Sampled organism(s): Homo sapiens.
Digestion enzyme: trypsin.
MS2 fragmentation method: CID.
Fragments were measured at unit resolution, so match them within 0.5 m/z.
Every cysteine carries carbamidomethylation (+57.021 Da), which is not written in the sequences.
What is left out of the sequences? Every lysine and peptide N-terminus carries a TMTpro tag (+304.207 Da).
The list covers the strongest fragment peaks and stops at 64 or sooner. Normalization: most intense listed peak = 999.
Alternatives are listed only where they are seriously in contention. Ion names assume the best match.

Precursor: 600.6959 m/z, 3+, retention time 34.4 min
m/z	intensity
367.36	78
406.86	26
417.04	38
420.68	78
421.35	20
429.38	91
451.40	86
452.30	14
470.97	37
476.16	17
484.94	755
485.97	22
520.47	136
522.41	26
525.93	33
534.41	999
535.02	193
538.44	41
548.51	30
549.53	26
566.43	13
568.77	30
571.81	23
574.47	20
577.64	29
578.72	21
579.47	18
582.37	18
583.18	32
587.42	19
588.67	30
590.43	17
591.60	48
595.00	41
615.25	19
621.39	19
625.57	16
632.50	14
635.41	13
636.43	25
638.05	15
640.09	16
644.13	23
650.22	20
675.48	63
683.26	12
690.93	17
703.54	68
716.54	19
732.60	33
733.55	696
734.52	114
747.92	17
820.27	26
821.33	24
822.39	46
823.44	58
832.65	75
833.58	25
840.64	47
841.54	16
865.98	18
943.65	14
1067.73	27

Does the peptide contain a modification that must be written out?
Nope.

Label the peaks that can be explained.
- 451.40: y1 +K
- 522.41: y2 +A
- 636.43: y3 +N
- 733.55: y4 +P
- 832.65: y5 +V
- 417.04: y5^2
- 703.54: b4
- 840.64: b5 +H
- 484.94: b6^2 +Q
- 1067.73: b7 +V
- 534.41: b7^2
- 452.30: y1 iso1
- 734.52: y4 iso1
- 833.58: y5 iso1
- 841.54: b5 iso1

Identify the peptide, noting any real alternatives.
#1 DVLAHQVPNAK 99%

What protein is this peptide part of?
Ribosome biogenesis protein NOP53 (NOP53, Q9NZM5), residues 133 to 143.